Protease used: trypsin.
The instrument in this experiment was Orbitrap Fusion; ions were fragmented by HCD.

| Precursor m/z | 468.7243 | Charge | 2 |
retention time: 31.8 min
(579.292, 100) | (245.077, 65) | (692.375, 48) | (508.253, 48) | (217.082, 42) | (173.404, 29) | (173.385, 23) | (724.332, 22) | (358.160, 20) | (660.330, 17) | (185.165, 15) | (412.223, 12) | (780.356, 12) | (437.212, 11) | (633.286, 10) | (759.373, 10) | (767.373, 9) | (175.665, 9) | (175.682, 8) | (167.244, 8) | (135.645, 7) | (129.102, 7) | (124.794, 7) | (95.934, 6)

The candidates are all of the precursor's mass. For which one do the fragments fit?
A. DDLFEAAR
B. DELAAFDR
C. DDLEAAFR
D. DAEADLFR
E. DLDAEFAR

Pick B, DELAAFDR. b and y ion matches: 0 for A, 6 for B, 0 for C, 0 for D and 0 for E.

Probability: 0.98
Fragment assignments: 217.082 is a2 | 245.077 is b2 | 358.160 is b3 | 437.212 is y3 | 508.253 is y4 | 579.292 is y5 | 692.375 is y6